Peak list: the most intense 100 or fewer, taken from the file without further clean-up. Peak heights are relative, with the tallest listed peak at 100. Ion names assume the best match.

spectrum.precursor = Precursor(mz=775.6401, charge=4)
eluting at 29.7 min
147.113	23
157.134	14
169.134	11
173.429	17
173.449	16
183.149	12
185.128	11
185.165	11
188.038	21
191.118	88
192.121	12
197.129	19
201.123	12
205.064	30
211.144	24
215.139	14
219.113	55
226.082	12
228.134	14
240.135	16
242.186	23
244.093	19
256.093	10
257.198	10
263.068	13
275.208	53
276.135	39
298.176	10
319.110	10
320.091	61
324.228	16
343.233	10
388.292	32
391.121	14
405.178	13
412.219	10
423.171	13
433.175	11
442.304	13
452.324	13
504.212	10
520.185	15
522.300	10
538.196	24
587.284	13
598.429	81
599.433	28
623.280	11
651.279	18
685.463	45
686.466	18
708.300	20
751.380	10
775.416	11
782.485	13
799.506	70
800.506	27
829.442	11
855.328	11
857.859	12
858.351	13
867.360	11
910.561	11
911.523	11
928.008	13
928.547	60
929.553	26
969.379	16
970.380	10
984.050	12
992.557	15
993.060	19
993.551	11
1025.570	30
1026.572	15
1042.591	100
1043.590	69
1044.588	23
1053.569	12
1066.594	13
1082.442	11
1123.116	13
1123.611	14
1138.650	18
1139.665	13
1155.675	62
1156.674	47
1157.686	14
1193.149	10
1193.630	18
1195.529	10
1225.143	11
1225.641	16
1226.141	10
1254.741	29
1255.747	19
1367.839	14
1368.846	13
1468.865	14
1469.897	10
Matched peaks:
147.113: y1 +K
275.208: y2 +K
388.292: y3 +I
598.429: y5 +PI
685.463: y6 +S
343.233: y6²⁺
799.506: y7 +N
928.547: y8 +E
1042.591: y9 +N
1155.675: y10 +I
1254.741: y11 +V
1367.839: y12 +L
1468.865: y13 +T
992.557: y17²⁺
1123.116: y19²⁺ +NF
1225.143: y21²⁺ +GM[Oxidation]
219.113: b2 +FA
276.135: b3 +G
423.171: b4 +M[Oxidation]
538.196: b5 +D
651.279: b6 +L
708.300: b7 +G
855.328: b8 +M[Oxidation]
969.379: b9 +N
257.198: y2-H2O
782.485: y7-NH3
911.523: y8-NH3
1025.570: y9-NH3
1138.650: y10-NH3
984.050: y17-NH3²⁺
520.185: b5-H2O
587.284: b6-CH4SO
857.859: b15-H2O²⁺
191.118: a2
183.149: internal PI-CO
197.129: internal TL-H2O
205.064: internal GM[Oxidation]
211.144: internal PI
215.139: internal TL
226.082: internal NE-H2O
228.134: internal IN
242.186: internal IK
244.093: internal NE
263.068: internal M[Oxidation]D
298.176: internal SPI
319.110: internal GM[Oxidation]N
320.091: internal GM[Oxidation]D
324.228: internal PII
412.219: internal NSPI
433.175: internal GM[Oxidation]DL
442.304: internal KTLV
452.324: internal PIIK
192.121: a2 M+1
599.433: y5 M+1
686.466: y6 M+1
800.506: y7 M+1
929.553: y8 M+1
970.380: b9 M+1
993.060: y17²⁺ M+1
1026.572: y9-NH3 M+1
1043.590: y9 M+1
1044.588: y9 M+2
1123.611: y19²⁺ M+1
1156.674: y10 M+1
1157.686: y10 M+2
1225.641: y21²⁺ M+1
1226.141: y21²⁺ M+2
1255.747: y11 M+1
1368.846: y12 M+1
Best hit: FAGM[Oxidation]DLGM[Oxidation]NFEEEKTLVINENSPIIKK, probability 0.99
Elemental formula: C136H219N33O45S2
Theoretical neutral mass: 3098.5304 Da
Precursor error: +0.3 ppm
Explained intensity: 82%
Taxon: Clostridioides difficile
Order not shown by the fragments: F1-A2, E11-K14, P23-I24

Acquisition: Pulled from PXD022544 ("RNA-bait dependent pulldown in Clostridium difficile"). This sample is of Clostridioides difficile 630 origin. Experimental condition: strain: 630; material: cell lysate; extract: RNA-bait pull-down eluate (streptavidin beads). Cleavage enzyme: trypsin. Setup: Orbitrap Fusion, HCD.